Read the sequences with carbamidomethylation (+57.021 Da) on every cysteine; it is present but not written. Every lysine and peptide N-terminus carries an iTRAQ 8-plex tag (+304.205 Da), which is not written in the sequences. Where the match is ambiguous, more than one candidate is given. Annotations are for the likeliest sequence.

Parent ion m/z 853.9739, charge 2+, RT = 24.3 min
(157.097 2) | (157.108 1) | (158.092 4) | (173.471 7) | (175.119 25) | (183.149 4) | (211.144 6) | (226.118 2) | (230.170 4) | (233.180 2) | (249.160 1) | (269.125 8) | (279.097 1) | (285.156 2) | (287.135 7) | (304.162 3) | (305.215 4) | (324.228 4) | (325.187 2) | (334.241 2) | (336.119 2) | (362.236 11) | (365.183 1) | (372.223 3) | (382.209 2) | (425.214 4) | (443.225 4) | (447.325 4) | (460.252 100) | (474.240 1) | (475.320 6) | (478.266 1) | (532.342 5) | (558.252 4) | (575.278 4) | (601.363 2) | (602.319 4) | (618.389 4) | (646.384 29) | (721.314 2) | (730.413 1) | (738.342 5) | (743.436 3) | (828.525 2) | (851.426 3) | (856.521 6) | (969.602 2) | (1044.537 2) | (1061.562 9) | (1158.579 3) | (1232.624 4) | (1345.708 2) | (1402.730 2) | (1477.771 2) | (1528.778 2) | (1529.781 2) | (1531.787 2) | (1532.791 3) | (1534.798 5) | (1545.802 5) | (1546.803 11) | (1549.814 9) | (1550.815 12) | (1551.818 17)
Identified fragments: 175.12 -> y1, 304.16 -> y2, 460.25 -> y4, 575.28 -> y5, 738.34 -> y6, 851.43 -> y7, 1061.56 -> y9, 1232.62 -> y11, 1345.71 -> y12, 362.24 -> b1, 475.32 -> b2, 532.34 -> b3, 646.38 -> b4, 743.44 -> b5, 856.52 -> b6, 969.60 -> b7, 157.11 -> y1-H2O, 158.09 -> y1-NH3, 287.14 -> y2-NH3, 443.23 -> y4-NH3, 558.25 -> y5-NH3, 721.31 -> y6-NH3, 1044.54 -> y9-NH3, 1158.58 -> y10-NH3, 334.24 -> a1, 447.33 -> a2, 618.39 -> a4, 828.53 -> a6, 157.10 -> int(GV), 183.15 -> int(PL-CO), 211.14 -> int(PL), 269.13 -> int(GNP), 279.10 -> int(YD), 285.16 -> int(LGN), 324.23 -> int(PLL), 325.19 -> int(NPL), 336.12 -> int(YDG), 382.21 -> int(LGNP), 602.32 -> int(PLLYD), 305.22 -> tag ion
Best match: GLGNPLLYDGVER [0.99]
Modified residues: only the fixed ones
Chemical formula: C69[13C]7H123N20[15N]O23
Monoisotopic mass: 1705.9306 Da
Share of listed intensity explained: 75%
Protein match: Cytochrome b-c1 complex subunit 2, mitochondrial (QCR2, P07257)
Species: Saccharomyces cerevisiae
Precursor neutral mass: 1705.933 Da
Stretches of unproven order: G10-V11

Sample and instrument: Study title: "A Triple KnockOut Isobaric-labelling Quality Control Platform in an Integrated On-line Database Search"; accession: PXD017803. The sample material stems from Saccharomyces cerevisiae. Peptides were produced with trypsin as the protease. Fragmentation was done with HCD.